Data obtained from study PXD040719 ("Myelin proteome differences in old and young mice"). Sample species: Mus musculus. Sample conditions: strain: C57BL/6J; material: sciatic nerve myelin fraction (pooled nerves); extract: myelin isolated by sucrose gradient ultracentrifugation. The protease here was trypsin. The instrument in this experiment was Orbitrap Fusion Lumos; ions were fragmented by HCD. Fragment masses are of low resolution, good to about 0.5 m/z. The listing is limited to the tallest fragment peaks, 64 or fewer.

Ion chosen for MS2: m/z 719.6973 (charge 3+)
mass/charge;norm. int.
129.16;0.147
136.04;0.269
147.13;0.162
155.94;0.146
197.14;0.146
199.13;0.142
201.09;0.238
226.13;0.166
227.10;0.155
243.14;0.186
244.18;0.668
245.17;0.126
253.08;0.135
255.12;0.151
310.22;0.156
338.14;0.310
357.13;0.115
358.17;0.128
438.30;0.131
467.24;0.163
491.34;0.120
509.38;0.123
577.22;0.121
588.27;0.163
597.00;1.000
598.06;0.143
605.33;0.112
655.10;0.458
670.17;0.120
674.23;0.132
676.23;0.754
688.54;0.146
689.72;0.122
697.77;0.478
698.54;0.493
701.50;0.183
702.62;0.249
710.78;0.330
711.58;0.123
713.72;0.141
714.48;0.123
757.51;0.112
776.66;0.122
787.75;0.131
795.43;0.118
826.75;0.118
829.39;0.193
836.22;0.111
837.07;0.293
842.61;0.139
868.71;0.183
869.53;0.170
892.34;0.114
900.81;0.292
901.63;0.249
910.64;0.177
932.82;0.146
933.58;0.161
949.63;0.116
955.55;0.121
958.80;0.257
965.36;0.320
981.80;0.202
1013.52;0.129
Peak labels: [(147.13, "y1 +K"), (244.18, "y2 +P"), (357.13, "y3 +L"), (597.00, "y10^2+"), (776.66, "y13^2+ +M(+15.99)PD"), (1013.52, "y17^2+"), (676.23, "y17^3+"), (358.17, "b3 +MPE"), (674.23, "b11^2+"), (787.75, "b13^2+ +PE"), (837.07, "b14^2+ +V"), (129.16, "y1-H2O"), (226.13, "y2-H2O"), (201.09, "a2"), (900.81, "y15^2+ or b15^2+"), (965.36, "b8 or y16^2+")]
Best hit: MPEM(+15.99)TM(+15.99)PDIRLPEVQLPK
Probability correct: 0.75
Other possibilities: M(+15.99)PEMTM(+15.99)PDIRLPEVQLPK 0.25
Same sequence; the site is what is uncertain.
Protein: Periaxin (Prx, O55103) | Organism: Mus musculus | Observed mass: 2156.070 Da